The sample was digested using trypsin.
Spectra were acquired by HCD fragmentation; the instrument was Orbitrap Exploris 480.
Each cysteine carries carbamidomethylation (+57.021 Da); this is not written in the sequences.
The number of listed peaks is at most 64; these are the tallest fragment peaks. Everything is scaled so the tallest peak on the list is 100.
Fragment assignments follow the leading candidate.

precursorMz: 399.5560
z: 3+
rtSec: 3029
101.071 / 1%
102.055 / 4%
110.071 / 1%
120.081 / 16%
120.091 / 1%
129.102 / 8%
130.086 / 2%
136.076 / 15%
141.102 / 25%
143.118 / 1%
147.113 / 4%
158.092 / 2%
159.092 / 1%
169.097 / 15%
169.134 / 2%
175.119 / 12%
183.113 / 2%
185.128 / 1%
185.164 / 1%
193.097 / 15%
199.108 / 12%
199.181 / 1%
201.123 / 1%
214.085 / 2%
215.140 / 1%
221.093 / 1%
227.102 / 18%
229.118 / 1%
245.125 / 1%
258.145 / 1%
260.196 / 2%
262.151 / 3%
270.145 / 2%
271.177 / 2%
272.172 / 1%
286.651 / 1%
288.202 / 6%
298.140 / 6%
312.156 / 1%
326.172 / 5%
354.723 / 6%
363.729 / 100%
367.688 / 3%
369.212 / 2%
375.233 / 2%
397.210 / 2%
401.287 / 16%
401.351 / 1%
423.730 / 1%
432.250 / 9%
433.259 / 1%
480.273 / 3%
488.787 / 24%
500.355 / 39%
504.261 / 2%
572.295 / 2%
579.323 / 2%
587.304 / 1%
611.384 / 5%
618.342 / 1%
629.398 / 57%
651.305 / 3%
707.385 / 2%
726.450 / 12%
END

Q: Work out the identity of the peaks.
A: imm Q 101.071; imm F 120.081; imm Y 136.076; y1-17 158.092; y1 175.119; a2 193.097; b2 221.093; y2-17 245.125; int. GIS 258.145; y2 262.151; y3 375.233; y7-17(2+) 423.730; y4 432.250; int. YIR 433.259; y8-17(2+) 480.273; y8(2+) 488.787; y5 579.323; b5 618.342; y6 707.385

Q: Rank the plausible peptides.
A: GYIRQFGISR
Estimated confidence: almost certain, 99%
Likely also present: APEVILR (2+, m/z 399.25): b2 169.097; y2 288.202; b3 298.140; b4 397.210; y3 401.287; y4 500.355; y5 629.398; y6 726.450